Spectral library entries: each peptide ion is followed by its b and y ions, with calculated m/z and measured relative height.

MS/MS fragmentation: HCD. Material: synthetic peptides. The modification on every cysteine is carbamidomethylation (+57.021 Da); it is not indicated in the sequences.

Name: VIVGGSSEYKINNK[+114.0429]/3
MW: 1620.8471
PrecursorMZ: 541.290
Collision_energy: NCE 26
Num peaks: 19
213.1598 47 b2+
261.1557 12 y1+
312.2282 3 b3+
375.1987 9 y2+
489.2416 9 y3+
555.2829 3 y8++
598.7990 9 y9++
602.3256 4 y4+
627.3097 13 y10++
655.8204 36 y11++
705.3546 100 y12++
730.4206 6 y5+
761.8966 5 y13++
893.4839 9 y6+
1022.5266 4 y7+
1109.5586 4 y8+
1196.5906 1 y9+
1253.6121 1 y10+
1310.6335 2 y11+

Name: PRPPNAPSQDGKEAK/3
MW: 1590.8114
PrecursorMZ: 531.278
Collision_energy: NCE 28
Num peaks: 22
147.1128 4 y1+
176.1106 5 b3++
218.1499 19 y2+
224.6370 13 b4++
254.1611 29 b2+
266.6581 3 y5++
281.6584 9 b5++
317.1770 29 b6++
480.2433 90 y9++
515.7618 13 y10++
532.3090 14 y5+
562.3096 68 b5+
633.3467 100 b6+
647.3359 25 y6+
669.8361 19 y13++
687.8417 24 b13++
723.3602 5 b14++
775.3945 10 y7+
817.4315 4 b8+
862.4265 37 y8+
959.4792 53 y9+
1030.5164 3 y10+

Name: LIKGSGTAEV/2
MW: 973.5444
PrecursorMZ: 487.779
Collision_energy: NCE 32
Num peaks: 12
118.0863 100 y1+
227.1754 23 b2+
247.1288 18 y2+
318.1660 11 y3+
364.7187 6 b8++
499.3239 6 b5+
556.3453 11 b6+
657.3930 35 b7+
728.4301 74 b8+
748.3835 92 y8+
857.4727 43 b9+
861.4677 15 y9+

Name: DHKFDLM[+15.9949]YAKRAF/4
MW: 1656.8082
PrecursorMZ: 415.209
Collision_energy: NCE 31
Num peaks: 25
166.0863 18 y1+
237.1234 4 y2+
253.0931 100 b2+
261.1634 8 y4++
264.6319 14 b4++
296.6819 12 y5++
322.1454 37 b5++
339.1846 2 y8+++
378.2136 35 y6++
378.6874 89 b6++
381.1881 32 b3+
393.2245 44 y3+
451.7313 40 y7++
469.2481 13 y11+++
498.2504 4 b12+++
508.2733 42 y8++
514.9344 8 y12+++
521.3195 81 y4+
528.2565 22 b4+
565.7868 33 y9++
592.3566 49 y5+
639.3210 9 y10++
643.2834 14 b5+
703.3685 3 y11++
755.4199 33 y6+

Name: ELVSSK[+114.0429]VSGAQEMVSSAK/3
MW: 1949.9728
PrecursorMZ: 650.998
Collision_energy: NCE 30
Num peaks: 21
147.1128 29 y1+
218.1499 11 y2+
243.1339 79 b2+
246.1448 5 y5++
305.1819 17 y3+
392.2140 61 y4+
440.2157 9 y8++
491.2824 31 y5+
622.3229 48 y6+
718.3641 20 y13++
751.3655 56 y7+
758.4043 26 b6+
761.8801 19 y14++
780.3903 7 b14++
805.3961 29 y15++
854.9304 20 y16++
879.4241 50 y8+
950.4612 13 y9+
1007.4826 37 y10+
1094.5146 100 y11+
1193.5830 29 y12+

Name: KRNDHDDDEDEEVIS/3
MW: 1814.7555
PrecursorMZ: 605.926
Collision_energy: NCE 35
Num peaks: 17
106.0499 15 y1+
110.0706 3 imm. H
219.1339 25 y2+
383.6832 1 b6++
441.1967 3 b7++
498.7101 9 b8++
514.2732 10 b4+
563.2314 8 b9++
620.7449 37 b10++
651.3322 3 b5+
685.2662 44 b11++
749.7875 100 b12++
766.3591 3 b6+
799.3217 33 b13++
855.8637 1 b14++
881.3860 2 b7+
996.4130 2 b8+

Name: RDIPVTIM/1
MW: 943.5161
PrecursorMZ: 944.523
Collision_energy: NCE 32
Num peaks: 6
272.1353 100 b2+
385.2194 54 b3+
560.3112 45 y5+
581.3406 19 b5+
682.3882 26 b6+
795.4723 50 b7+

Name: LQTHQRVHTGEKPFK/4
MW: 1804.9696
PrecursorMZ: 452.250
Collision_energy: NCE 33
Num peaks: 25
147.1128 48 y1+
196.1206 7 y3++
242.1499 26 b2+
294.1812 23 y2+
353.2001 7 y6++
391.2340 70 y3+
403.7240 14 y7++
442.9141 7 y11+++
472.2534 10 y8++
480.2565 7 b4+
488.6004 41 y12+++
500.7754 7 b8++
519.3289 13 y4+
522.2830 100 y13+++
553.9620 36 b14+++
564.9691 23 y14+++
599.8382 10 y10++
644.3312 10 b11++
648.3715 7 y5+
663.8675 45 y11++
705.3930 25 y6+
708.3787 6 b12++
732.3969 30 y12++
782.9208 6 y13++
806.4407 23 y7+

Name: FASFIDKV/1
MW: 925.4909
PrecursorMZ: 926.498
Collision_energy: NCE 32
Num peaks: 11
219.1128 56 b2+
246.1812 51 y2+
306.1448 100 b3+
361.2082 52 y3+
453.2133 38 b4+
474.2922 25 y4+
621.3607 14 y5+
681.3243 15 b6+
708.3926 19 y6+
779.4298 6 y7+
809.4192 8 b7+

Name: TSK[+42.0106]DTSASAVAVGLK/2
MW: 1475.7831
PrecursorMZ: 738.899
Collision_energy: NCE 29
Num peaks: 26
147.1128 10 y1+
189.0870 8 b2+
260.1969 4 y2+
317.2183 47 y3+
359.1925 19 b3+
416.2867 25 y4+
474.2195 27 b4+
487.3239 40 y5+
495.7405 2 b10++
531.2591 2 b11++
575.2672 7 b5+
586.3923 14 y6+
644.8590 29 y13++
657.4294 18 y7+
662.2991 3 b6+
688.3750 4 y14++
733.3363 3 b7+
744.4614 57 y8+
815.4985 51 y9+
891.4054 2 b9+
902.5306 73 y10+
990.4738 2 b10+
1003.5782 73 y11+
1061.5110 2 b11+
1118.6052 100 y12+
1288.7107 11 y13+

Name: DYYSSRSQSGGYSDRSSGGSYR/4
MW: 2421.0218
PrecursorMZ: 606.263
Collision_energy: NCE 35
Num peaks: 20
175.1190 19 y1+
279.0975 11 b2+
435.2148 13 y8++
482.2358 1 y4+
492.7283 1 y9++
536.2443 4 y10++
539.2573 2 y5+
602.9420 3 y17+++
617.7760 2 y11++
626.2892 4 y6+
631.9526 13 y18+++
646.2867 4 y12++
660.9633 68 y19+++
674.7974 6 y13++
713.3213 4 y7+
715.3177 100 y20+++
718.3135 9 y14++
782.3428 2 y15++
825.8588 4 y16++
903.9093 2 y17++

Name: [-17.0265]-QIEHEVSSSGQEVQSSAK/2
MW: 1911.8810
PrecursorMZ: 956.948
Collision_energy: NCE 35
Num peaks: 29
147.1128 14 y1+
218.1499 13 y2+
225.1234 2 b2+
305.1819 17 y3+
392.2140 32 y4+
491.2249 74 b4+
520.2725 26 y5+
583.2596 1 b11++
619.3409 17 y6+
620.2675 100 b5+
647.7809 5 b12++
719.3359 42 b6+
748.3835 7 y7+
780.3685 5 y15++
806.3679 13 b7+
876.4421 3 y8+
893.4000 4 b8+
933.4636 8 y9+
980.4319 3 b9+
1020.4956 9 y10+
1037.4534 4 b10+
1107.5277 11 y11+
1165.5120 11 b11+
1194.5597 28 y12+
1293.6281 16 y13+
1294.5546 21 b12+
1393.6230 6 b13+
1422.6707 8 y14+
1521.6816 2 b14+

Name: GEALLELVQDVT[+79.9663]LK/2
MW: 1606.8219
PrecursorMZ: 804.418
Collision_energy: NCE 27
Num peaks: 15
147.1128 22 y1+
187.0713 19 b2+
258.1085 81 b3+
371.1925 68 b4+
484.2766 39 b5+
613.3192 46 b6+
619.3256 16 y10++
655.3062 27 y5+
726.4033 64 b7+
825.4716 17 b8+
882.4332 95 y7+
995.5173 60 y8+
1124.5599 100 y9+
1167.6256 19 b11+
1237.6439 88 y10+